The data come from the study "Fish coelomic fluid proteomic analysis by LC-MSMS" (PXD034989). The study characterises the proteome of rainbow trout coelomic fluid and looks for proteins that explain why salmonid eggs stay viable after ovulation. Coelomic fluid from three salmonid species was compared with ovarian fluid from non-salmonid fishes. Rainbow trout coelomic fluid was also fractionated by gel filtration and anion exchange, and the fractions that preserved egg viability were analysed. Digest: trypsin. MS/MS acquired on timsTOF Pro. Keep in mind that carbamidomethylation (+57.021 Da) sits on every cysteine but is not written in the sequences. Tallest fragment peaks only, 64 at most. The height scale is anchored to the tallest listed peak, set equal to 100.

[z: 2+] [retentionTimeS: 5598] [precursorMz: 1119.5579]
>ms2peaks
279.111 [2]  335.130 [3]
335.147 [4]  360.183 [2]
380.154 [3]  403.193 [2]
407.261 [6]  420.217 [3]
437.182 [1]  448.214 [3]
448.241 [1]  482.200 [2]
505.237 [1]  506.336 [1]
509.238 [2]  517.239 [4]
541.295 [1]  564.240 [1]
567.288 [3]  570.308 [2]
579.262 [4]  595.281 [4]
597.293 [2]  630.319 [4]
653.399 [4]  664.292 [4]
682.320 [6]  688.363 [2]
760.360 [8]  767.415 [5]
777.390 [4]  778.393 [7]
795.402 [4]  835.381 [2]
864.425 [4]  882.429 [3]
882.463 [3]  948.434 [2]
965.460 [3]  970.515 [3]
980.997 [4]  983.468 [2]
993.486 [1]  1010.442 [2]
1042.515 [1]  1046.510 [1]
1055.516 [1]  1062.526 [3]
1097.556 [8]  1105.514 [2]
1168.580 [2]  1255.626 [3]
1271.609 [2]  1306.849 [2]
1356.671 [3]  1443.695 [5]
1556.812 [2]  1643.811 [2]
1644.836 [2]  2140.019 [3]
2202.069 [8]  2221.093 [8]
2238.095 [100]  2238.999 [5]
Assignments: 407.261 [y3], 506.336 [y4], 653.399 [y5], 882.463 [y7], 1097.556 [y9], 1168.580 [y10], 1255.626 [y11], 1356.671 [y12], 1443.695 [y13], 1643.811 [y15], 980.997 [y18^2], 1062.526 [y19^2], 335.130 [b3], 448.214 [b4], 595.281 [b5], 682.320 [b6], 795.402 [b7], 882.429 [b8], 983.468 [b9], 664.292 [b6-H2O], 777.390 [b7-H2O], 864.425 [b8-H2O], 965.460 [b9-H2O], 420.217 [a4], 567.288 [a5], 2238.095 [precursor]
Proposed sequence: NYGLFSLSTSAQSNDFVLFK (near certain, 99%)
PTMs: none
Formula: C103H152N24O32
Explained intensity: 63%
Bond coverage: 15 of 19
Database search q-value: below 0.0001
Observed mass: 2237.101 Da